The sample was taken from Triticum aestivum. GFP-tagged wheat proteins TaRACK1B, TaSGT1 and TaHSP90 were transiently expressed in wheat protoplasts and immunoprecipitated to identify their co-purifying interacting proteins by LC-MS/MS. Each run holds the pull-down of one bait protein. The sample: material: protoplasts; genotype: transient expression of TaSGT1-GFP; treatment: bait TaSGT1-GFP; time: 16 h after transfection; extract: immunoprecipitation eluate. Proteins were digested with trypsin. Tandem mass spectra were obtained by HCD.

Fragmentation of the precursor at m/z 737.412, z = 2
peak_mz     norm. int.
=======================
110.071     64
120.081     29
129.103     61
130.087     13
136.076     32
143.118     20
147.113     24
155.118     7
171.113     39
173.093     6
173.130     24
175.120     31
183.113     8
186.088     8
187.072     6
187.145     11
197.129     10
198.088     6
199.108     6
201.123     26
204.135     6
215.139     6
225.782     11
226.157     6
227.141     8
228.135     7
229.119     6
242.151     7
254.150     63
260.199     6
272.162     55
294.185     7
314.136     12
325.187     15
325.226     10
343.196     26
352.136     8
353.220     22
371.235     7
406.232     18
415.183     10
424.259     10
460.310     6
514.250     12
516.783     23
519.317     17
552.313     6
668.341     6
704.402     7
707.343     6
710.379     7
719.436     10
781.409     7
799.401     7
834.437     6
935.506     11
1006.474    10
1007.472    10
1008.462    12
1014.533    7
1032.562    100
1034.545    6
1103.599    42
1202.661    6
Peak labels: y1-18 (129.10); y1-17 (130.09); a2 (143.12); y1 (147.11); b2 (171.11); internal AT (173.09); internal TV-28 (173.13); internal TV-18 (183.11); internal LT-28 (187.15); internal LT-18 (197.13); internal PT (199.11); internal TV (201.12); internal LT (215.14); b3-18 (254.15); b3 (272.16); internal PTD (314.14); internal ATVA (343.20); b4-18 (353.22); b4 (371.24); y4 (406.23); internal PTDT (415.18); b5-18 (424.26); internal PTDTV (514.25); y10(2+) (516.78); y5 (519.32); y7 (719.44); y9 (935.51); y10 (1032.56); y11 (1103.60); y12 (1202.66)
First choice: VATVAPTDTVLTASK, secure
PTMs: none
Elemental formula: C64H112N16O23
Theoretical neutral mass: 1472.8086 Da
Bonds covered: 9 of 14
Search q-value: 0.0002
Measured neutral mass: 1472.809 Da